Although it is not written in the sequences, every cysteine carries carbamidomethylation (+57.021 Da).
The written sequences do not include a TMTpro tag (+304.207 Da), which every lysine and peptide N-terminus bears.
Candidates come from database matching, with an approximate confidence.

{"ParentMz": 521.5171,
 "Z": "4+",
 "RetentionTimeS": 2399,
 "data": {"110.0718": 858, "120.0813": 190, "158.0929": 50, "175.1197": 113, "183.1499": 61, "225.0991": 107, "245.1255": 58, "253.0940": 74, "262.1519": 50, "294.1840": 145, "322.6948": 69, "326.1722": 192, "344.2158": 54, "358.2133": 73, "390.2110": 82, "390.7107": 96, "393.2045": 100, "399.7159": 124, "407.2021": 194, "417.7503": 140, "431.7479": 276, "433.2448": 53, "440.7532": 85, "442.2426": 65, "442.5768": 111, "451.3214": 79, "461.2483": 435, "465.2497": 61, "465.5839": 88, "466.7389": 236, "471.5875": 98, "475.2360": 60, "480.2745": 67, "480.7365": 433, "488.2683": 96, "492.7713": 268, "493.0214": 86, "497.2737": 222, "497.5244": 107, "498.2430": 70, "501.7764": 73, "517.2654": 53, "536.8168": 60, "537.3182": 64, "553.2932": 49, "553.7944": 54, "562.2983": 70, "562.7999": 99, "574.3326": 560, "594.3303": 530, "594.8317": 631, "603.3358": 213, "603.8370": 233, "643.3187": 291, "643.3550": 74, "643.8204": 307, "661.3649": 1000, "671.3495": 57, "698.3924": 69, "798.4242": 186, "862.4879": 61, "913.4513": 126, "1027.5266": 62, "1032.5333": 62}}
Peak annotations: y1 (175.1197), y2 (262.1519), y3 (390.2110), y4 (461.2483), y5 (574.3326), y6 (661.3649), y7 (798.4242), y7^2+ (399.7159), y8 (913.4513), y10^2+ (562.2983), y12^2+ (671.3495), b5^2+ (407.2021), b6^2+ (480.7365), b9^2+ (643.3187), y1-NH3 (158.0929), y2-NH3 (245.1255), y6-H2O (643.3550), y7-H2O^2+ (390.7107), y10-H2O^2+ (553.2932), b3-H3PO4^2+ (294.1840), b4-H3PO4^2+ (322.6948), b5-H3PO4^2+ (358.2133), b6-H3PO4 (862.4879), b6-H3PO4^2+ (431.7479), b7-H3PO4^2+ (480.2745), b8-H3PO4^2+ (536.8168), b9-H3PO4^2+ (594.3303), p-NH3^4+ (517.2654), HS internal (225.0991), DH internal (253.0940), PLD internal (326.1722), immonium H (110.0718), immonium F (120.0813), b8-H3PO4^2+ M+1 (537.3182), y10-H2O^2+ M+1 (553.7944), b9-H3PO4^2+ M+1 (594.8317), b9^2+ M+1 (643.8204)
ID: RGS(ph)GAFPLDHSLAQSR (almost certain)
PTMs: phosphorylation on S3
Theoretical neutral mass: 2082.0332 Da
Backbone bonds with an ion: 11 of 15
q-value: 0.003
Measured neutral mass: 2082.039 Da

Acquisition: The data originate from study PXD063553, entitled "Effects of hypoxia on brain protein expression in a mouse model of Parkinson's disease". Sample source (organism): Mus musculus. Recorded for this sample: strain: C57BL/6J; material: substantia nigra; extract: phosphopeptide enrichment (Fe-NTA); method: TMTpro multiplex, Orbitrap LC-MS/MS; mixed conditions: alpha-synuclein monomer or preformed fibril injection, normoxia (21% oxygen) or hypoxia (11% oxygen). For digestion, trypsin was used. Dissociation method: HCD.